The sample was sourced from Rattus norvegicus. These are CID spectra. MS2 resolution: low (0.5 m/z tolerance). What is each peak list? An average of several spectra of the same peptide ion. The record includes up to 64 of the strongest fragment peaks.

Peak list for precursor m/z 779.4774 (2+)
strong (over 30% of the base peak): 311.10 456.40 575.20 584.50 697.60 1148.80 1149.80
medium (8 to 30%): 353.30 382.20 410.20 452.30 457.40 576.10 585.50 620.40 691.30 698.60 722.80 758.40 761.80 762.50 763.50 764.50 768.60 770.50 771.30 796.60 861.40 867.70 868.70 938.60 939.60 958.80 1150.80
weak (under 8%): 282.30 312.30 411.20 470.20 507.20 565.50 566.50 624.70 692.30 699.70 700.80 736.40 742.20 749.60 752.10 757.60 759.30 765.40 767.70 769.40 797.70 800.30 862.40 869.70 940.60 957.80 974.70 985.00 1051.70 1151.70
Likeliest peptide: Q(pyro)AQVPLAAVIKPLAR
ID confidence: confident
PTMs: cyclisation to pyroglutamate on Q1 | Explained intensity: 61% | Order not fixed by the main ion series: Q1-Q3, P12-R15
Interpreted peaks:
456.40  y4
584.50  y5 +K
697.60  y6 +I
796.60  y7 +V
867.70  y8 +A
938.60  y9 +A
1051.70  y10 +L
1148.80  y11 +P
575.20  y11++
624.70  y12++ +V
311.10  b3 +Q(pyro)AQ
410.20  b4 +V
507.20  b5 +P
620.40  b6 +L
691.30  b7 +A
762.50  b8 +A
861.40  b9 +V
974.70  b10 +I
382.20  a4
770.50  precursor-H2O++
411.20  b4 M+1
457.40  y4 M+1
585.50  y5 M+1
698.60  y6 M+1
797.70  y7 M+1
868.70  y8 M+1
939.60  y9 M+1